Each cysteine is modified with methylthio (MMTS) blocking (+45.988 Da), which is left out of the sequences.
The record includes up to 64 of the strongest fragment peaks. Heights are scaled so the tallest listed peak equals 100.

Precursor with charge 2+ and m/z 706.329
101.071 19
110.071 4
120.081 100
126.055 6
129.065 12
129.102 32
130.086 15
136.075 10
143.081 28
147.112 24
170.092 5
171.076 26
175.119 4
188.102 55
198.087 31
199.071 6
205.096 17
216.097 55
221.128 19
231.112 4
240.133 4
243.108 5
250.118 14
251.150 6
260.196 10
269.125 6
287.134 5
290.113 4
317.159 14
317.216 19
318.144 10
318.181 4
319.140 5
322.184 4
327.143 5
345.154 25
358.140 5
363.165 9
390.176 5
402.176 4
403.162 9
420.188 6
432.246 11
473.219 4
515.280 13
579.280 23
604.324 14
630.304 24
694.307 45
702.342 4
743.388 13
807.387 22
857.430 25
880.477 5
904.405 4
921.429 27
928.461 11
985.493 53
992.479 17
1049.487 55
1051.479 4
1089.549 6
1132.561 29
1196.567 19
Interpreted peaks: y1 at 147.112, y2 at 260.196, y3 at 317.216, y4 at 432.246, y5 at 579.280, y6 at 694.307, y7 at 807.387, y8 at 921.429, y9 at 992.479, y10 at 1049.487, y11 at 1196.567, b2 at 216.097, b3 at 363.165, b4 at 420.188, y1-18 at 129.102, y1-17 at 130.086, y5-64 at 515.280, y6-64 at 630.304, y7-64 at 743.388, y8-64 at 857.430, y8-17 at 904.405, y10-64 at 985.493, y11-64 at 1132.561, b2-18 at 198.087, b2-17 at 199.071, b3-18 at 345.154, b4-18 at 402.176, b4-17 at 403.162, b5-18 at 473.219, a2 at 188.102, internal-GA-28 at 101.071, internal-GA at 129.065, internal-FG at 205.096, internal-GAN at 243.108, internal-FGAN at 390.176, imm F at 120.081
Plausible peptides:
1) NTFGANIDM[Oxidation]DGIK | 0.99
Calculated monoisotopic mass: 1410.6449 Da
Explained intensity: 78%
Species: Saccharomyces cerevisiae

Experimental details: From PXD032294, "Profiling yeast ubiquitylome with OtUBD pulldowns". Species: Saccharomyces cerevisiae. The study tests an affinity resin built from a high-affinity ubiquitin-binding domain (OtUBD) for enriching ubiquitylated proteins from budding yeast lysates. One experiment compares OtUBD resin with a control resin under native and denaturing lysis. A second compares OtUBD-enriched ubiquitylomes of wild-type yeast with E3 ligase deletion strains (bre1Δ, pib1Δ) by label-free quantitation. Recorded for this sample: material: whole cell lysate, affinity pulldown eluate; medium: YPD; time: mid-exponential phase. Proteolytic enzyme: trypsin. Spectrometer: Q Exactive.